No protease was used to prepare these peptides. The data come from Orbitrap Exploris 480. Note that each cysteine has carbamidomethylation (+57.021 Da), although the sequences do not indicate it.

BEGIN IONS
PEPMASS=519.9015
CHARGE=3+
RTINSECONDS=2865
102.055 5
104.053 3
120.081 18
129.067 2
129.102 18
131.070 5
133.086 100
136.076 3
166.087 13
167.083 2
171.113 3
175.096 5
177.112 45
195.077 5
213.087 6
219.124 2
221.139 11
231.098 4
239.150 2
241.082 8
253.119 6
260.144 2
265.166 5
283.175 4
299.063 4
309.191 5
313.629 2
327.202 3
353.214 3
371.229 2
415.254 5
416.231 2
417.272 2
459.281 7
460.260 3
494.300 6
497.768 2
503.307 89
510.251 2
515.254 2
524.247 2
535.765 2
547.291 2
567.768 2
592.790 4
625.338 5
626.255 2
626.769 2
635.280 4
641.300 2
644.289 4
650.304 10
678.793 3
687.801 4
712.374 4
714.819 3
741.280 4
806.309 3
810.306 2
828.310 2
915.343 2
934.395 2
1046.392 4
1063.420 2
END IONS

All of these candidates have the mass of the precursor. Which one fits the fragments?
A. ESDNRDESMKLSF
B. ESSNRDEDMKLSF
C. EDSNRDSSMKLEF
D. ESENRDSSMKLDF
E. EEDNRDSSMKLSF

E fits best. How many b and y ions does each candidate match? 6 for A, 5 for B, 2 for C, 2 for D and 9 for E.

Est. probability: 0.99
Peak labels:
102.055  a1+
104.053  immonium M
120.081  immonium F
166.087  y1+
231.098  a2+
241.082  b2-H2O+
253.119  y2+
313.629  b5-H2O++
460.260  int(SMKL)
494.300  y4+
535.765  y9++
592.790  y10++
625.338  y5+
626.255  b5-H2O+
641.300  y11-H2O++
644.289  b11-H2O++
650.304  y11++
687.801  b12-H2O++
712.374  y6+
714.819  y12++
741.280  b6-H2O+
828.310  b7-H2O+
915.343  b8-H2O+
1046.392  b9-H2O+